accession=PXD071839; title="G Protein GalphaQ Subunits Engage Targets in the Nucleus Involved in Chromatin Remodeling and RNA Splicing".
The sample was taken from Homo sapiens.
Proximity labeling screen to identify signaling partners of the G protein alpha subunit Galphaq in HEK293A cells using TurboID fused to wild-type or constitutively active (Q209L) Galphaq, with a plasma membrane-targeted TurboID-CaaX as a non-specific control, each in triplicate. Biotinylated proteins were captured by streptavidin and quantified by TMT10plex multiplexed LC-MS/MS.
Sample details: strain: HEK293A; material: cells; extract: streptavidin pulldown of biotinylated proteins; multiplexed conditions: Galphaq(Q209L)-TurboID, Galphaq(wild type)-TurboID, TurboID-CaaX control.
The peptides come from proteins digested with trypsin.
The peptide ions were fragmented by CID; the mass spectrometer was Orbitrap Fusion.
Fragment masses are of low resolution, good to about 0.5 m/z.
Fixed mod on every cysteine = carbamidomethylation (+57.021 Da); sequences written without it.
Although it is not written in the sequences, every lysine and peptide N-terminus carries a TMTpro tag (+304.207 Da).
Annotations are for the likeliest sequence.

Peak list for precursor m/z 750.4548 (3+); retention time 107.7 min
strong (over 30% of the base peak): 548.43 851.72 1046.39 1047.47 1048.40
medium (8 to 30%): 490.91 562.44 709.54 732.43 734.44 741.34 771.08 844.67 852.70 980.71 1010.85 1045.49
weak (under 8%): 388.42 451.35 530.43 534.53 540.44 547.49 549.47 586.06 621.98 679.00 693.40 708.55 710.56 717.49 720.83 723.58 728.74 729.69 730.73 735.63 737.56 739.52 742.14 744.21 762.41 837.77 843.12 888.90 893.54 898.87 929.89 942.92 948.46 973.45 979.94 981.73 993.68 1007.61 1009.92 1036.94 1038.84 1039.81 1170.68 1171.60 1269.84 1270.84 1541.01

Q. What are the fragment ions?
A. 451.35: y1 | 548.43: y2 | 980.71: y3 | 490.91: y3++ | 540.44: y4++ | 621.98: y5++ | 679.00: y6++ | 1541.01: y8 | 771.08: y8++ | 844.67: y9++ | 562.44: b3 | 709.54: b4 | 893.54: b6 | 1007.61: b7 | 1170.68: b8 | 1269.84: b9 | 851.72: b10++ | 530.43: y2-H2O | 549.47: y2 13C | 710.56: b4 13C | 981.73: y3 13C | 1171.60: b8 13C | 1270.84: b9 13C

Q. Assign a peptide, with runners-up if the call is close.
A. SGIFPSNYVKPK
Confidence in the match: 0.99
Next best: none found

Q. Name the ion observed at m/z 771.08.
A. You are looking at y8++ at m/z 771.08, which corresponds to the last 8 residues (PSNYVKPK), charge 2+.

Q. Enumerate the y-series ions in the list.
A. y1, y2, y3, y4, y5, y6, y8 and y9.

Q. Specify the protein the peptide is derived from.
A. Intersectin-2 (ITSN2, Q9NZM3), residues 1026 to 1037.

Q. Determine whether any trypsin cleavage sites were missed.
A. Zero.